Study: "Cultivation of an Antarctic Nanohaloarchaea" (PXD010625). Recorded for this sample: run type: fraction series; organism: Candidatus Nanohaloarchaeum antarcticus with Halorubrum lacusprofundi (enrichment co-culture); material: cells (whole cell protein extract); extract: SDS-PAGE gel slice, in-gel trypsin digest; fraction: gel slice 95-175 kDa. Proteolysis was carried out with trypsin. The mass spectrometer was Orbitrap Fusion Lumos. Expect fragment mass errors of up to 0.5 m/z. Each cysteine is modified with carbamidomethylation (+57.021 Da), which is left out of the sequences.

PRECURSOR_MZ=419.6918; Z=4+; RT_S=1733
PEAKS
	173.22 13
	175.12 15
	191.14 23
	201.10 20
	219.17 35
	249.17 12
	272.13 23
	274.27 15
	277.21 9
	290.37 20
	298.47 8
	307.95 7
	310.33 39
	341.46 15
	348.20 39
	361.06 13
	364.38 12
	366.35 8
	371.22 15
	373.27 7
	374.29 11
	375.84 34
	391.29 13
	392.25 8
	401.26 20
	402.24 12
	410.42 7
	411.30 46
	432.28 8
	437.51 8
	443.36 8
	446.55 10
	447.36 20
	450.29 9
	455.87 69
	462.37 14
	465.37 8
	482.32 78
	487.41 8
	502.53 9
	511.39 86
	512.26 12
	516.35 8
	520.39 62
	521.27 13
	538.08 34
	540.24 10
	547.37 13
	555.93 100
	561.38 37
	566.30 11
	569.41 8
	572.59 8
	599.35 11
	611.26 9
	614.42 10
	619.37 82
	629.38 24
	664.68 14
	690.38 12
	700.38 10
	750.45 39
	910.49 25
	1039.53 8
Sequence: FAEAFAECMHAHVR [firm]
Molecular formula: C73H106N22O20S2
Calculated mass: 1674.7395 Da
Precursor error: -0.8 ppm
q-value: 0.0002
Annotation: 175.12 (y1); 274.27 (y2); 411.30 (y3); 482.32 (y4); 619.37 (y5); 310.33 (y5++); 750.45 (y6); 375.84 (y6++); 910.49 (y7); 455.87 (y7++); 1039.53 (y8); 520.39 (y8++); 555.93 (y9++); 371.22 (y9+++); 629.38 (y10++); 219.17 (b2); 348.20 (b3); 566.30 (b5); 465.37 (y4-NH3); 401.26 (b4-H2O); 191.14 (a2); 391.29 (a4)